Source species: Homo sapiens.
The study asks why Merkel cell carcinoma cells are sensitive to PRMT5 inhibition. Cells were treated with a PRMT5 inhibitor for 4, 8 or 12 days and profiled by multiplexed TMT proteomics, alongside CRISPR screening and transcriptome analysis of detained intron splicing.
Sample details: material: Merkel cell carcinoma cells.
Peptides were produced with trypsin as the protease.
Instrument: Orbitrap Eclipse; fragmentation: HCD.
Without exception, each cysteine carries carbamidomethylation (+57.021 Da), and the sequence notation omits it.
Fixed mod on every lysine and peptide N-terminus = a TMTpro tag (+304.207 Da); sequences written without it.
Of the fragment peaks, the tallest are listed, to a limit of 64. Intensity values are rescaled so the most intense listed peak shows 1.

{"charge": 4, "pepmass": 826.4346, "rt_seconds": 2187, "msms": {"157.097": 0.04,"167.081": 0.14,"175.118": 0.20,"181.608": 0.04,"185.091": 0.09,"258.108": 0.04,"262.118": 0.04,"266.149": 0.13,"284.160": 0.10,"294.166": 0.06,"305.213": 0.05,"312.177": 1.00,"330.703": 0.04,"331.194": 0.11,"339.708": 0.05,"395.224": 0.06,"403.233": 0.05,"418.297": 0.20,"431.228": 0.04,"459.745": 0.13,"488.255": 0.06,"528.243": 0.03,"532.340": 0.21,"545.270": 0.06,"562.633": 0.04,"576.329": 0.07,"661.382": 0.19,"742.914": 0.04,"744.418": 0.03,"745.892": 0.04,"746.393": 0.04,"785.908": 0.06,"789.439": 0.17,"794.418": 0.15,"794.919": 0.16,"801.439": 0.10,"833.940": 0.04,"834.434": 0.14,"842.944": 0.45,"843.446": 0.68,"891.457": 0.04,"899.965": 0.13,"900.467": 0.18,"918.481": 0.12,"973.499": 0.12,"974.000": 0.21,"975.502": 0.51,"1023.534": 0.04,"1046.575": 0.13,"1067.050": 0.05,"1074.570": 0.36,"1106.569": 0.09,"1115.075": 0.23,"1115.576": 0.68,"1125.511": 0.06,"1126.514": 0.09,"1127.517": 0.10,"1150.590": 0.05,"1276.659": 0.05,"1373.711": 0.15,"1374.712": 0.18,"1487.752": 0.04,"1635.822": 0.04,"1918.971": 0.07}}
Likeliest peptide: LNEQEGVPSVFNPPPSRPLQVNTADHR
Confidence: firm
Molecular formula: C138[13C]7H229N41[15N]2O45
Calculated monoisotopic mass: 3301.7128 Da
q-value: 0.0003
Organism: Homo sapiens
Peak labels:
- internal-GV, 157.097
- internal-PS-H2O, 167.081
- y1, 175.118
- internal-PS, 185.091
- internal-EQ, 258.108
- internal-FN, 262.118
- internal-VPS-H2O, 266.149
- internal-VPS, 284.160
- y2-H2O, 294.166
- whole tag, 305.213
- y2, 312.177
- b1, 418.297
- internal-PSVF, 431.228
- b2, 532.340
- internal-PSVFN, 545.270
- b3, 661.382
- y13++, 745.892
- y13++ 13C, 746.393
- y14-NH3++, 785.908
- b4, 789.439
- y14++, 794.418
- y14++ 13C, 794.919
- y15-H2O++, 833.940
- y15-NH3++, 834.434
- y15++, 842.944
- y15++ 13C, 843.446
- y16-NH3++, 891.457
- y16++, 899.965
- b5-H2O, 900.467
- b5, 918.481
- y17++, 973.499
- y17++ 13C, 974.000
- b6, 975.502
- a7, 1046.575
- b7, 1074.570
- y20-NH3++, 1106.569
- y20++, 1115.075
- y10, 1150.590
- b11-NH3, 1487.752